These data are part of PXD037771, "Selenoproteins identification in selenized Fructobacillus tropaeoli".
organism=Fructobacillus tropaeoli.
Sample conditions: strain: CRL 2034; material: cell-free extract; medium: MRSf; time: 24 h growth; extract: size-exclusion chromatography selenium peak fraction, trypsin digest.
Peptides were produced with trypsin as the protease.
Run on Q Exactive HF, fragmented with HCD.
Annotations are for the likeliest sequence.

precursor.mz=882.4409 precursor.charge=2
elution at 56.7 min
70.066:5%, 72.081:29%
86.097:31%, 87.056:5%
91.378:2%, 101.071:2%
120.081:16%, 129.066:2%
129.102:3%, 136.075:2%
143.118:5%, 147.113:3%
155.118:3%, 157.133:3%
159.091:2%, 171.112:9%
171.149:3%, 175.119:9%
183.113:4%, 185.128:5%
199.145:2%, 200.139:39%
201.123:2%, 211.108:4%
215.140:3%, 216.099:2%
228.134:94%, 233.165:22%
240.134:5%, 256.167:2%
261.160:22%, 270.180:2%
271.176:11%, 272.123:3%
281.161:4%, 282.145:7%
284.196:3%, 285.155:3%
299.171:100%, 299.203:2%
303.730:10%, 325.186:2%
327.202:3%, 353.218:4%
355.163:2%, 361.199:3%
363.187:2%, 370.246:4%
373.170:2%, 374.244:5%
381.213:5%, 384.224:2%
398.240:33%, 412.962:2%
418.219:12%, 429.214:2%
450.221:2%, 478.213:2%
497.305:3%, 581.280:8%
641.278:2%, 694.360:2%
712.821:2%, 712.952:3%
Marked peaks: y1 +R 175.12 | y2 +W 361.20 | y3 +G 418.22 | y4 +Y 581.28 | y5 +I 694.36 | b2 +NL 228.13 | b3 +A 299.17 | b4 +V 398.24 | b5 +V 497.31 | b2-17 211.11 | b3-18 281.16 | b3-17 282.15 | b4-17 381.21 | a1 87.06 | a2 200.14 | a3 271.18 | a4 370.25 | int(AV-28) 143.12 | int(LA-28) 157.13 | int(AV) 171.11 | int(VV-28) 171.15 | int(SI-18) 183.11 | int(LA) 185.13 | int(VV) 199.15 | int(SI) 201.12 | int(QS) 216.10 | int(VVG) 256.17 | int(AVV) 270.18 | int(VGD) 272.12 | int(LAV) 284.20 | int(AVVG) 327.20 | imm(V) 72.08 | imm(L/I) 86.10 | imm(Q) 101.07 | imm(Y) 136.08 | imm(W) 159.09
Best match: NLAVVGDADQSIYGWR, confident
Mods: none
Formula: C78H118N22O25
Precursor error: +1.9 ppm
Cleavages seen: 9 of 15
Stretches of unproven order: N1-L2, G6-S11